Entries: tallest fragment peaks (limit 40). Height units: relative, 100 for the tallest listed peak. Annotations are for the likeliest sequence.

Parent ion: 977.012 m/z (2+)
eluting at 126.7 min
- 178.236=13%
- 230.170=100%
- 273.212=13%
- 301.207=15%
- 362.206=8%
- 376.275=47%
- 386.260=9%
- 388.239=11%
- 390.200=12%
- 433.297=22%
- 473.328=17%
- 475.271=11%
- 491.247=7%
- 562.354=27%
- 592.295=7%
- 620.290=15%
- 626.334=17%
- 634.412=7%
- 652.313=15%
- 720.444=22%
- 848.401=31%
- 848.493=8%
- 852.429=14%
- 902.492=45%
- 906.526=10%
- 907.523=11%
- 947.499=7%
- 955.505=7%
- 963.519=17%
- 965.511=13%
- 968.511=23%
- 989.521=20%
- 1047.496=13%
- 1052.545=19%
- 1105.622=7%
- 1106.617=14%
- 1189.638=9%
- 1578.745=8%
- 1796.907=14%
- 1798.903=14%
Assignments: 376.275 -> y1 +K(+229.16) | 433.297 -> y2 +G | 720.444 -> y5 +SSL | 906.526 -> y6 +W | 1105.622 -> y8 +QA | 390.200 -> b1 +(+229.16)-C(+57.02) | 491.247 -> b2 +T | 620.290 -> b3 +E | 848.401 -> b5 +LD | 1047.496 -> b7 +QA | 362.206 -> a1 | 592.295 -> a3 | 230.170 -> cleaved tag | 907.523 -> y6 13C
Interpretation: (+229.16)-C(+57.02)TELDQAWSSLGK(+229.16), probability 99%
Formula: C79[13C]8H139N19[15N]2O27S; Calculated mass: 1952.0079 Da; Matched intensity: 45%; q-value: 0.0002; Protein match: Spectrin alpha, non-erythrocytic 1 (SPTAN1, A0ABI8AFI9); Protein positions: 1314-1326; Protein's organism: Felis catus; Neutral mass: 1952.009 Da; Residues the ladder does not order: L4-D5, Q6-A7, S9-L11

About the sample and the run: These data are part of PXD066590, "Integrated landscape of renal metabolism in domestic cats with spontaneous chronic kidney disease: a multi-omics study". Organism: Felis catus. Conditions of this sample: material: kidney cortex. The proteins underwent trypsin digestion. MS instrument: Orbitrap Fusion Lumos.